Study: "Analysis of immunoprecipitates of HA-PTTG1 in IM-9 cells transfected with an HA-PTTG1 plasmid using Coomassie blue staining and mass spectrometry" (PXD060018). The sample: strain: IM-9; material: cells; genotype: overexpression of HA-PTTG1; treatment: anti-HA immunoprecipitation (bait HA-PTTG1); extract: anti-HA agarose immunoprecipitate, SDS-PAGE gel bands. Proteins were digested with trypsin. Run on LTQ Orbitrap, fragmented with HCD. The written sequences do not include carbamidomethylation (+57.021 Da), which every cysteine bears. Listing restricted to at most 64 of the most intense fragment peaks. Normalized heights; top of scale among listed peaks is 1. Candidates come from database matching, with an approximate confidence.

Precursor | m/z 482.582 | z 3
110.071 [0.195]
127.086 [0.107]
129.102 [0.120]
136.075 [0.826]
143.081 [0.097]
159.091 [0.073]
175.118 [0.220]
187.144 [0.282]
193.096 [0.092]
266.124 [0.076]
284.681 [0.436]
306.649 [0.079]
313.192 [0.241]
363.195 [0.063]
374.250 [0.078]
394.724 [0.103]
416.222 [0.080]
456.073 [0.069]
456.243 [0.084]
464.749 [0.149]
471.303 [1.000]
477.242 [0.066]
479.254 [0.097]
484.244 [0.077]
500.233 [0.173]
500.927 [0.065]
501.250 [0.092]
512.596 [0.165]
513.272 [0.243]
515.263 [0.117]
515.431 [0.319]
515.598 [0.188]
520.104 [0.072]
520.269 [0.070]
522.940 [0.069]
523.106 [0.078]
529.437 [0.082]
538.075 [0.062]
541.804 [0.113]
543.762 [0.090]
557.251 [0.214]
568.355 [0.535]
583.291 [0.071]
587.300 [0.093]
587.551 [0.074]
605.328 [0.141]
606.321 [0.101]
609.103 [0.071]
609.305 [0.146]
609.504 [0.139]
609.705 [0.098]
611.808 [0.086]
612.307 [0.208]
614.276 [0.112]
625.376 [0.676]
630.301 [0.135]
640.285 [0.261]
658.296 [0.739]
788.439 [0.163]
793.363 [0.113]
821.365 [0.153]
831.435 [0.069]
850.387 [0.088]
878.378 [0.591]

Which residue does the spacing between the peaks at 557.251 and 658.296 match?
Peak-to-peak difference 101.045; matches threonine (T), residue mass 101.048.

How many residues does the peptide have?
Number of residues: 13.

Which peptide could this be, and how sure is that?
RPMDGTYGPPAKR 0.99

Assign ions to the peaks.
175.118 [y_1 +R] | 374.250 [y_3 +AK] | 471.303 [y_4 +P] | 568.355 [y_5 +P] | 284.681 [y_5(2+)] | 625.376 [y_6 +G] | 313.192 [y_6(2+)] | 788.439 [y_7 +Y] | 394.724 [y_7(2+)] | 557.251 [b_5] | 658.296 [b_6 +T] | 821.365 [b_7 +Y] | 878.378 [b_8 +G] | 464.749 [y_9-H2O(2+)] | 640.285 [b_6-H2O] | 630.301 [a_6] | 793.363 [a_7] | 850.387 [a_8] | 136.075 [immonium Y]

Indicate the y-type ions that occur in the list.
y1, y3, y4, y5, y6 and y7.

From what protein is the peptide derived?
AT-rich interactive domain-containing protein 1A (ARID1A, O14497), residues 1371 to 1383.